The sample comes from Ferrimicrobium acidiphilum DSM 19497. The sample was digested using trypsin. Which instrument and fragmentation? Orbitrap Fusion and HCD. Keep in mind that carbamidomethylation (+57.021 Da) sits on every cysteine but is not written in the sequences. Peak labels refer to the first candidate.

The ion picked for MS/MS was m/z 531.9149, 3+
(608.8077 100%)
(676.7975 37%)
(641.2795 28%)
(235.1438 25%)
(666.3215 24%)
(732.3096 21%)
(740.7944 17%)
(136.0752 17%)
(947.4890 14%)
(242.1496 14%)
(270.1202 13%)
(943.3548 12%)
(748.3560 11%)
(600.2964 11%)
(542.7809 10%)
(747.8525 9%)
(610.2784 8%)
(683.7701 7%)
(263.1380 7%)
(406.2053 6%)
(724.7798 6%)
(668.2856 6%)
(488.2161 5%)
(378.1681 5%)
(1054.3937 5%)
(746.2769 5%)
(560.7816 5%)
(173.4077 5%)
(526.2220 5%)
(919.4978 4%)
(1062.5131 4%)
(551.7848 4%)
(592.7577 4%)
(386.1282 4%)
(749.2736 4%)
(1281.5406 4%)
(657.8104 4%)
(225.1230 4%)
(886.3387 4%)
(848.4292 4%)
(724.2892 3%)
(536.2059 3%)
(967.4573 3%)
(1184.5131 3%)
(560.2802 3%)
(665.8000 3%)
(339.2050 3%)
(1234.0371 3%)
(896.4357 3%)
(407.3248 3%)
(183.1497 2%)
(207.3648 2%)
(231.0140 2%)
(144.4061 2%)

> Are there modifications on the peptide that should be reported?
No modifications to list.

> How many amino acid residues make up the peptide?
Residue count: 14.

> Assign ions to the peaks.
y(3) 386.1282
y(6) 749.2736
y(7) 886.3387
y(8) 943.3548
y(9)++ 536.2059
y(10) 1184.5131
y(10)++ 592.7577
y(11) 1281.5406
y(11)++ 641.2795
y(12)++ 676.7975
b(2) 242.1496
y(9)-NH3 1054.3937
y(12)-NH3++ 668.2856
y(13)-NH3++ 732.3096
b(2)-NH3 225.1230
int(PIQ) 339.2050
immonium Y 136.0752

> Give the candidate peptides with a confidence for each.
IQAPIQGHYAEHDD (prob. 99%)

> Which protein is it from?
Carboxymethylenebutenolidase (clcD1, A0A0D8FWP9), residues 150 to 163.